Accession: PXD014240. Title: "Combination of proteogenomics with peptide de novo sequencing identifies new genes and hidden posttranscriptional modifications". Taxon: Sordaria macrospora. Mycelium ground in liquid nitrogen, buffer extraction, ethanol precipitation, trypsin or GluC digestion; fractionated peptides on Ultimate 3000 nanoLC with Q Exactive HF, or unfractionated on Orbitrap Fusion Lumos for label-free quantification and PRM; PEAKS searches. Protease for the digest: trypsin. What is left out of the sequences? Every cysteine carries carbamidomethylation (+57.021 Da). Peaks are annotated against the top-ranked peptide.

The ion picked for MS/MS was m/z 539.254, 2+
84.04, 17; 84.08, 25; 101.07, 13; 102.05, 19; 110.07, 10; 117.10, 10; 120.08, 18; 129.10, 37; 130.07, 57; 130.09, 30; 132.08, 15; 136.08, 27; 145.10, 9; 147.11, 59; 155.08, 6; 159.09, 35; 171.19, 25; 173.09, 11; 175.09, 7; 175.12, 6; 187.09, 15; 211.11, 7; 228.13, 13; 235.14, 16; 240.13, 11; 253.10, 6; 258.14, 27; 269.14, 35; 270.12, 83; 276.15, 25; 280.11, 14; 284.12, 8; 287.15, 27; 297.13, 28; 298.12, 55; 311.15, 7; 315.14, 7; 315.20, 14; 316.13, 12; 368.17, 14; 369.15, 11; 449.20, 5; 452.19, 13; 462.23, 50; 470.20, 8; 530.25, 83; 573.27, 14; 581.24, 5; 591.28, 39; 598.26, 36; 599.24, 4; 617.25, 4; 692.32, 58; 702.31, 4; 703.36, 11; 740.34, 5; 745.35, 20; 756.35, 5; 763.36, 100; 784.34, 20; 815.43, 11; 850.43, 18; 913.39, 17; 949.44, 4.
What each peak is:
84.04	immonium E-H2O
84.08	immonium K-NH3
101.07	a1
102.05	immonium E
129.10	y1-H2O
130.09	y1-NH3
145.10	internal AT-CO
147.11	y1
155.08	internal AT-H2O
159.09	immonium W
173.09	internal AT
258.14	y2-H2O
276.15	y2
287.15	a2
297.13	b2-H2O
298.12	b2-NH3
315.14	b2
316.13	internal EW
368.17	b3-H2O
369.15	b3-NH3
462.23	y3
470.20	b4-NH3
530.25	precursor-H2O²⁺
573.27	y4-H2O
591.28	y4
598.26	b5-H2O
599.24	b5-NH3
692.32	y5
745.35	y6-H2O
763.36	y6
784.34	b6-H2O
949.44	y7
Ranking:
- QWATEWEK - 0.99
Formula: C50H68N12O15
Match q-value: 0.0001
Source protein: adenosine deaminase (SMACR_07514, A0A8S9A2S0)
Residues: 571-578
Taxon: Sordaria macrospora
Residues whose order the peaks leave open: none